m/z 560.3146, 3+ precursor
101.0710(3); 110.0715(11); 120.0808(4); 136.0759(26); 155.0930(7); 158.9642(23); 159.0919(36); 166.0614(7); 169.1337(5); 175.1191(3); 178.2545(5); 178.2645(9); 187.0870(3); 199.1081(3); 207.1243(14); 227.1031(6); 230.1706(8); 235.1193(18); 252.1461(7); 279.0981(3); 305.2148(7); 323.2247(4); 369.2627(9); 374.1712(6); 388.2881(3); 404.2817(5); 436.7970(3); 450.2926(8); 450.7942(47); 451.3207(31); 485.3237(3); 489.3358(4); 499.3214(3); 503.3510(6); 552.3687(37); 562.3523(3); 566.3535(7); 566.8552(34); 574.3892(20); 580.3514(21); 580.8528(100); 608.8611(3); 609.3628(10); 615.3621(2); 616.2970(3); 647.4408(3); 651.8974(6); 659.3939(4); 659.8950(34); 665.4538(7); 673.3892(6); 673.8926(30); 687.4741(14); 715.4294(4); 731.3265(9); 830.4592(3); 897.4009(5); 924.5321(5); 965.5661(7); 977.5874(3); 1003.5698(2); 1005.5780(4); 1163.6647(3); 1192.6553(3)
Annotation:
* 451.32 = y1 +K(+304.21)
* 552.37 = y2 +T
* 665.45 = y3 +L
* 227.10 = b2 +PE
* 374.17 = b3 +F
* 616.30 = b5 +LE
* 731.33 = b6 +D
* 647.44 = y3-18
* 897.40 = b8-18
* 199.11 = a2
* 120.08 = immonium F
* 305.21 = intact tag
Interpretation: PEFLEDPSVLTK(+304.21)
Posterior probability: 0.99
Mods: a TMTpro tag on K12 | Chemical formula: C71[13C]7H124N14[15N]2O24 | Calculated monoisotopic mass: 1677.9150 Da | Mass error: +4.2 ppm | Intensity explained: 16% | Bonds covered: 7 of 11 | Measured neutral mass: 1677.922 Da

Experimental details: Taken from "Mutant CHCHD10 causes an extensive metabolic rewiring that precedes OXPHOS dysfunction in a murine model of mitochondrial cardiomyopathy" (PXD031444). The sample was prepared from Mus musculus. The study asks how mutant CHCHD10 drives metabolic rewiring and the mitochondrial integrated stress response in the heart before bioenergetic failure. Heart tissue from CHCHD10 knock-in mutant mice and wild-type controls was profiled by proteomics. The sample: material: heart. Digestion of the proteins employed trypsin. Spectra were acquired by HCD fragmentation; the instrument was Orbitrap Fusion Lumos.